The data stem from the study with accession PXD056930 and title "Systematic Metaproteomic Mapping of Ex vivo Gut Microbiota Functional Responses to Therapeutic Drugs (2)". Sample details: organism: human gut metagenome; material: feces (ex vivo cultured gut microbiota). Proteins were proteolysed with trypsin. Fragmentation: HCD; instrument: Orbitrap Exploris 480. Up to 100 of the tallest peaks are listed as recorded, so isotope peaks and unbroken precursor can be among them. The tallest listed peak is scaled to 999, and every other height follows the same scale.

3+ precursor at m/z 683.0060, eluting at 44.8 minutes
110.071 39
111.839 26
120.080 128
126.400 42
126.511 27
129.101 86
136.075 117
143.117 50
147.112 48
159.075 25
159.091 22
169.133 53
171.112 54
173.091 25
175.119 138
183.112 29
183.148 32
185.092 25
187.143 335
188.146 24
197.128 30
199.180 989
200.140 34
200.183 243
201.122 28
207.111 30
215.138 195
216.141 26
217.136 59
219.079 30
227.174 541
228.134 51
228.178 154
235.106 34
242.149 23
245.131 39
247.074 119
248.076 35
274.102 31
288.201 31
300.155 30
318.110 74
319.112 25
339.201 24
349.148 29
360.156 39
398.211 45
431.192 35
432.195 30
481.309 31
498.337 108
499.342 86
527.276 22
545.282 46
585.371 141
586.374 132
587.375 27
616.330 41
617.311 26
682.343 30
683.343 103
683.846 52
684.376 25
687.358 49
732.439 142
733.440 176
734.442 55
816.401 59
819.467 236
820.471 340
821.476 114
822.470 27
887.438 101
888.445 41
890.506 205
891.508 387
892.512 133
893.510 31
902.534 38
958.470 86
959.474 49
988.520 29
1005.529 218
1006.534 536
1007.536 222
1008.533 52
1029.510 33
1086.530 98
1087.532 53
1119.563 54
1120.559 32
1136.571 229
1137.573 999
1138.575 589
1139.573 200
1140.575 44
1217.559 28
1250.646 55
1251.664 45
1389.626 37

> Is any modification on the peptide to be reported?
Nope.

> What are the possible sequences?
TLLGATTGDMGAAAEAAFGGHK
Match confidence: firm

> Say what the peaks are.
immonium H	110.071
immonium F	120.080
y1-H2O	129.101
y1	147.112
a2	187.143
a2 M+1	188.146
b2-H2O	197.128
b2	215.138
b2 M+1	216.141
y6-NH3++	300.155
y4	398.211
y5	545.282
y6	616.330
y7	687.358
y8	816.401
y9	887.438
y9 M+1	888.445
y10	958.470
y10 M+1	959.474
y11	1029.510
y12	1086.530
y12 M+1	1087.532
y13	1217.559
y15	1389.626

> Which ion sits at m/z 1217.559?
That's y13 at m/z 1217.559, in other words the last 13 residues (MGAAAEAAFGGHK), charge 1+.

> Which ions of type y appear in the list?
y1, y4, y5, y6, y7, y8, y9, y10, y11, y12, y13 and y15.

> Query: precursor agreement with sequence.
The mass error is +5.9 ppm, as the calculated m/z is 683.0020.

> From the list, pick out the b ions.
b2.